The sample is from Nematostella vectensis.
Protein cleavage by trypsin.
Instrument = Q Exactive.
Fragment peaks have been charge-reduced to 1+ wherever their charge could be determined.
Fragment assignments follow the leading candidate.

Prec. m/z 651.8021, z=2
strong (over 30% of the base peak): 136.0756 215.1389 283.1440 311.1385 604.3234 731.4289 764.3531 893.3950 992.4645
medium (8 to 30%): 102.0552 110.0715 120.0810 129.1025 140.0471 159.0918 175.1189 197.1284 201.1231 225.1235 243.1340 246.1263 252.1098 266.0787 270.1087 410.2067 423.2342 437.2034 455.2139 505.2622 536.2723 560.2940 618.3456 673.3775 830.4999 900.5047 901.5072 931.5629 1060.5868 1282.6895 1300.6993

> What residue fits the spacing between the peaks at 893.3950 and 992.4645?
The gap comes to 99.0695. The residue that fits is valine (V), residue mass 99.0684.

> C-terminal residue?
Arginine, written R.

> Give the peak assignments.
a2 283.1440; b2 311.1385; y8 893.3950; y9 992.4645; immonium Y 136.0756; y7 764.3531; y6 604.3234; immonium F 120.0810; y1 175.1189; immonium E 102.0552; b3 410.2067

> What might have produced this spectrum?
1. YFVEC(cam)GAMAVR: secure, 99%

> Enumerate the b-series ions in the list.
b2 and b3.

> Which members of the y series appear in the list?
y1, y6, y7, y8 and y9.

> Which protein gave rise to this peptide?
T-complex protein 1 subunit alpha (NEMVEDRAFT_v1g109595, A7S924), residues 249 to 259.

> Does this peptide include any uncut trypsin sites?
There are none.